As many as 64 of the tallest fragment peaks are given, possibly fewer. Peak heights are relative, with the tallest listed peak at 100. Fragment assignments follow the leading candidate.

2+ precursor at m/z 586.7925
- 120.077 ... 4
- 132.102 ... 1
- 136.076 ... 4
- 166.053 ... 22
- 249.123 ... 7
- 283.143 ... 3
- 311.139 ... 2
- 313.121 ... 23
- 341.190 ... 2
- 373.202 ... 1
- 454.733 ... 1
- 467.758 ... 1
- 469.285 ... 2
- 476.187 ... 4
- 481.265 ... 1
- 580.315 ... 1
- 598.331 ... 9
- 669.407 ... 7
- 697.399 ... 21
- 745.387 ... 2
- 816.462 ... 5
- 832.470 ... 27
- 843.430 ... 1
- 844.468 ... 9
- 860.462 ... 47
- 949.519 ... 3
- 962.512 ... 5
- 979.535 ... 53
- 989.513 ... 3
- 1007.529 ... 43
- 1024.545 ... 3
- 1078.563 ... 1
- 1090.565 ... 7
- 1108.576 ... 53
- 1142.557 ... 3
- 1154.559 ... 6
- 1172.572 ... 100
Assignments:
166.053 → y1+
313.121 → y2+
476.187 → y3+
341.190 → b3+
469.285 → b4+
598.331 → b5+
697.399 → b6+
860.462 → b7+
1007.529 → b8+
249.123 → y2-CH4SO+
580.315 → b5-H2O+
843.430 → b7-NH3+
989.513 → b8-H2O+
669.407 → a6+
832.470 → a7+
979.535 → a8+
1172.572 → precursor+
136.076 → imm. Y
Proposed sequence: SPRKEVYFM[Oxidation]
ID confidence: near certain, 99%
Share of listed intensity explained: 77%
Backbone bonds with an ion: 6 of 8
Protein: Phosphatidylinositol 5-phosphate 4-kinase type-2 alpha (PIP4K2A, P48426)
Position in protein: 347-355
Organism: Homo sapiens
Stretches of unproven order: S1-R3

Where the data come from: This sample is of Homo sapiens origin. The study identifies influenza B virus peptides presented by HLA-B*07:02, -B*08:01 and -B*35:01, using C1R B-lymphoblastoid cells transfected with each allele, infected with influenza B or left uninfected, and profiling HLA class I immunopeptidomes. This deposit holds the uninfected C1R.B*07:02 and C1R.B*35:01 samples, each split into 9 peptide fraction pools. Recorded for this sample: strain: C1R.B*07:02; material: B-lymphoblastoid cells; genotype: transfected with HLA-B*07:02; treatment: uninfected; extract: HLA class I peptides immunopurified with W6/32 antibody; fraction: pool 8. Digestion enzyme: none used. The instrument was Q Exactive.